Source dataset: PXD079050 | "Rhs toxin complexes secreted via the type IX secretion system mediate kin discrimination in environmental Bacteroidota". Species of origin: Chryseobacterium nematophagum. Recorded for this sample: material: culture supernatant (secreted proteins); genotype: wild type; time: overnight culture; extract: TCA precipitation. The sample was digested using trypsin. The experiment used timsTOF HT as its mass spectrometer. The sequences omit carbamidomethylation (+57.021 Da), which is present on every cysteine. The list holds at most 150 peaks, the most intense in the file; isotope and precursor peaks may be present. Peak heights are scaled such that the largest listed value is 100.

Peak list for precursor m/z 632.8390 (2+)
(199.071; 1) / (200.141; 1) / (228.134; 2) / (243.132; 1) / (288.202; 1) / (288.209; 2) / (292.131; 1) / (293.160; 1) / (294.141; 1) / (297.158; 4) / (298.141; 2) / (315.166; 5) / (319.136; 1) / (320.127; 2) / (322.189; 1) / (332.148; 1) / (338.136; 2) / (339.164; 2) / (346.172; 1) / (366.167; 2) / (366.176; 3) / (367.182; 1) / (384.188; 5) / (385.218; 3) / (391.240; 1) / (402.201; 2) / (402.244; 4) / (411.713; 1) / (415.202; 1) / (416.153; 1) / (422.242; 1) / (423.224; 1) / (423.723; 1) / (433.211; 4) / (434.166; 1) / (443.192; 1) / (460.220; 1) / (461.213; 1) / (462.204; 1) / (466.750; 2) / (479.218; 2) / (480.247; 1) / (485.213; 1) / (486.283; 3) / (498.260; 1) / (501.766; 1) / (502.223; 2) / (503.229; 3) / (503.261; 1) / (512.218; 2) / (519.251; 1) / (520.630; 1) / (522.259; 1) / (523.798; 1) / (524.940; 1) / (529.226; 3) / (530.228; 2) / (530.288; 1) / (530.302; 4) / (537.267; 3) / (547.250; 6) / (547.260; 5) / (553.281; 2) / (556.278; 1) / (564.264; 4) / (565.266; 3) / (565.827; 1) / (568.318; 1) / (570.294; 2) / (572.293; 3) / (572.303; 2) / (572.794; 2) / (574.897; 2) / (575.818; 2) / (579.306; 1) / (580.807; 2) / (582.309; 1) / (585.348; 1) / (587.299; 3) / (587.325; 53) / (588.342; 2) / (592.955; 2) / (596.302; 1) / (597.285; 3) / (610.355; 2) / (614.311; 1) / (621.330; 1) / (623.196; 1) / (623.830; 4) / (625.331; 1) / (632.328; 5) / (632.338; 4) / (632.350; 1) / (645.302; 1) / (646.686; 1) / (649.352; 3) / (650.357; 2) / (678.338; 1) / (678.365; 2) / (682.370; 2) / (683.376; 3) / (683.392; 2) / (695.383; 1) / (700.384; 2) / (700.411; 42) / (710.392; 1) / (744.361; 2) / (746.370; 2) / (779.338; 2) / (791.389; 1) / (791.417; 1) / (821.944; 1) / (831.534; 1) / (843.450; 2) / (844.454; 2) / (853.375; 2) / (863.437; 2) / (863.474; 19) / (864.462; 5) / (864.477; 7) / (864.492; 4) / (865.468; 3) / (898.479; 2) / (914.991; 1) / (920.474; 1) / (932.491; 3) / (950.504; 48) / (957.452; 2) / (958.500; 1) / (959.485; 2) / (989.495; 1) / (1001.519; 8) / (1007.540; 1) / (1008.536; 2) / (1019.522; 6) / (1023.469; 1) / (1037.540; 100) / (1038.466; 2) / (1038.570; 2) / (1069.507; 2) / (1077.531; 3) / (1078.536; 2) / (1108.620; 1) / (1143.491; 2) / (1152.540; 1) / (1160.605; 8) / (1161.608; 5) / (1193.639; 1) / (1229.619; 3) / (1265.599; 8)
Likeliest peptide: NLSSYIGQNIR
P(correct): 0.99
PTMs: none; Precursor mass error: +5.0 ppm; Share of listed intensity explained: 58%; Cleavages seen: 9 of 10; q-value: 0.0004; Observed mass: 1263.663 Da; Order not shown by the fragments: I10-R11
Matched peaks:
* 200.141 = a2
* 228.134 = b2
* 288.202 = y2
* 297.158 = b3-H2O
* 298.141 = b3-NH3
* 315.166 = b3
* 338.136 = internal SSY
* 384.188 = b4-H2O
* 385.218 = y3-NH3
* 402.201 = b4
* 402.244 = y3
* 466.750 = y8-H2O^2+
* 530.302 = y4
* 547.250 = b5-H2O
* 570.294 = y5-NH3
* 575.818 = y10^2+
* 587.325 = y5
* 623.830 = prec-H2O^2+
* 678.338 = b6
* 683.376 = y6-NH3
* 700.411 = y6
* 863.437 = b8
* 863.474 = y7
* 864.477 = y7 isotope
* 932.491 = y8-H2O
* 950.504 = y8
* 1019.522 = y9-H2O
* 1037.540 = y9